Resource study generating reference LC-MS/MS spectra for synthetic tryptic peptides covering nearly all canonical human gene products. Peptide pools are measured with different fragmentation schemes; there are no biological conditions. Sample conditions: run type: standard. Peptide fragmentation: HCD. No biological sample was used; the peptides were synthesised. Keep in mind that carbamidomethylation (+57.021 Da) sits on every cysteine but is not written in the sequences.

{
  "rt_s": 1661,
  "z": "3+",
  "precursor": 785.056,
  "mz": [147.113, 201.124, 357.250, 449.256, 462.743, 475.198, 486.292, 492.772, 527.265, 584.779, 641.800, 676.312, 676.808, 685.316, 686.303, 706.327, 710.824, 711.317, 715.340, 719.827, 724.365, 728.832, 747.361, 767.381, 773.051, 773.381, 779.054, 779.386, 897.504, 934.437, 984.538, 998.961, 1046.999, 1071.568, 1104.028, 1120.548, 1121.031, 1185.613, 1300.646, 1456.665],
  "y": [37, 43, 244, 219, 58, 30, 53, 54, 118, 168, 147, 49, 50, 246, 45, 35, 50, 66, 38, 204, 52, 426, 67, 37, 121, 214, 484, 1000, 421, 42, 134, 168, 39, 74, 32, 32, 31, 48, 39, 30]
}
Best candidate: ISEKEHSLEDNSSPNSLEPLK
Probability correct: 0.99
Modifications: none
Chemical formula: C99H161N27O39
Calculated monoisotopic mass: 2352.1445 Da
Matched intensity: 88%
Residues whose order the peaks leave open: E3-H6, S7-L8, P14-L17, P19-L20
Peaks accounted for: y1 (147.113) | y3 (357.250) | y4 (486.292) | y8 (897.504) | y8 2+ (449.256) | y9 (984.538) | y9 2+ (492.772) | y10 (1071.568) | y11 (1185.613) | y12 (1300.646) | y13 2+ (715.340) | y20 2+ (1120.548) | y20 3+ (747.361) | b2 (201.124) | b6 (724.365) | b8 2+ (462.743) | b9 2+ (527.265) | b10 2+ (584.779) | b11 2+ (641.800) | b12 2+ (685.316) | b13 (1456.665) | b13 2+ (728.832) | b17 2+ (934.437) | b18 2+ (998.961) | b20 2+ (1104.028) | b12-H2O 2+ (676.312) | b12-NH3 2+ (676.808) | b13-H2O 2+ (719.827) | precursor-H2O 3+ (779.054) | precursor-NH3 3+ (779.386)